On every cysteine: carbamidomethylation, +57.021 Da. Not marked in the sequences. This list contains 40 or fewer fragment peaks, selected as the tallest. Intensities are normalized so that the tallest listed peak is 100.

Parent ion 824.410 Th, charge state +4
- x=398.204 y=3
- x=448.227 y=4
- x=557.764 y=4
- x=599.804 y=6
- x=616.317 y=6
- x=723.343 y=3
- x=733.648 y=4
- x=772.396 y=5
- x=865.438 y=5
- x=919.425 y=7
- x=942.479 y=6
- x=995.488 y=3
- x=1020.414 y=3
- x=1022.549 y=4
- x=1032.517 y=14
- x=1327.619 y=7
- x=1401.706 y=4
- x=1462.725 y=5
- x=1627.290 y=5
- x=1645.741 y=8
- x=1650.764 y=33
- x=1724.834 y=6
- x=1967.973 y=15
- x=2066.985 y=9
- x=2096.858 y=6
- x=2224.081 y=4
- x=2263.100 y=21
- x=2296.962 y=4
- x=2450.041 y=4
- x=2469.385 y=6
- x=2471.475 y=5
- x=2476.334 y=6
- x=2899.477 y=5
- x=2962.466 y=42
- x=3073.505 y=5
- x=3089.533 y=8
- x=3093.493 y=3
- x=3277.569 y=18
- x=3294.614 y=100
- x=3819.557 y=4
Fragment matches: parent 3294.61; y28 2962.47; b22 2263.10; y19 1967.97; y9 1032.52; b20 2066.99; y8 919.43; b12 1327.62; b11(2+) 599.80; b16 1724.83; b9 942.48; y29-NH3 3073.51; y7 772.40; b25(3+) 865.44; internal-PTAQ 398.20
Peptide: GFQPSRPTAQQEPDGKPASSPVIM[Oxidation]ASQTTHK
Confidence in the match: 90%
Chemical formula: C140H224N42O48S; Calculated mass: 3293.6099 Da; Share of listed intensity explained: 61%; Backbone bonds with an ion: 10 of 30; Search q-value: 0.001; Taxon: Mus musculus; Measured neutral mass: 3293.611 Da; Stretches of unproven order: G1-Q3, P4-A9, P13-K16, P17-S20, P21-V22, S26-K31

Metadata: The sample originates from Mus musculus. Experimental condition: treatment: proximity-dependent biotinylation of Lima1 interactors; extract: anti-biotin antibody enrichment of biotinylated peptides. The protein sample was treated with trypsin for digestion. Measurements were performed with timsTOF Pro as the instrument. Charge deconvolution was applied to those fragments whose charge was readable.